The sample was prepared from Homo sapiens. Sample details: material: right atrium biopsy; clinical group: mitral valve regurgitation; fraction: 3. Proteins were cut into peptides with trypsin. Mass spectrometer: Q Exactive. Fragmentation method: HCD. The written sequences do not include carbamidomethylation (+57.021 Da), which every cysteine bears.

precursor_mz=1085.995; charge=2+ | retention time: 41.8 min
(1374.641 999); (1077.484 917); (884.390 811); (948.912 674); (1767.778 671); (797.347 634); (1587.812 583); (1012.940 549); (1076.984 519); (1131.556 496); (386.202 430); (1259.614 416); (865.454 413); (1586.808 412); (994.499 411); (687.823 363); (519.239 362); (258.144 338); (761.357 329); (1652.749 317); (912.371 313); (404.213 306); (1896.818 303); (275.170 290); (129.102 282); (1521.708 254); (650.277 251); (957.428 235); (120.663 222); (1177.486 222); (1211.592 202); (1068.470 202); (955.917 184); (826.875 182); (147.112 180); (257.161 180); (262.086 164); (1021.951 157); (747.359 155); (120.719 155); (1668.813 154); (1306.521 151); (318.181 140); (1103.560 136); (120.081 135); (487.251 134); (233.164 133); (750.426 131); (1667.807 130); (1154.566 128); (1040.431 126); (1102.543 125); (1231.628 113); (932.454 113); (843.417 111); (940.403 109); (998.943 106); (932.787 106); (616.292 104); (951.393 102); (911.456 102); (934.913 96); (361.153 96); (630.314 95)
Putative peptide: FLGLYRDEHQDFMDEQK [0.99]
PTMs: none | Chemical formula: C96H139N25O31S | Calculated mass: 2169.9790 Da | Cleavages seen: 13 of 16 | Taxon: Homo sapiens | Precursor neutral mass: 2169.975 Da
Annotated peaks:
1374.641  b11
1077.484  parent-17^2
884.390  b14^2
948.912  b15^2
1767.778  b14
797.347  y6
1012.940  b16^2
1076.984  parent-18^2
1131.556  b9
386.202  y3-18
1259.614  b10
865.454  b7
994.499  b8
687.823  b11^2
519.239  y4
258.144  y2-17
761.357  b12^2
1652.749  b13
912.371  y7
404.213  y3
1896.818  b15
275.170  y2
129.102  y1-18
1521.708  b12
650.277  y5
1177.486  y9
955.917  y15^2
826.875  b13^2
147.112  y1
257.161  y2-18
1306.521  y10
318.181  b3
1103.560  a9
120.081  immonium F
233.164  a2
750.426  b6
1040.431  y8
940.403  b15-17^2
630.314  b10^2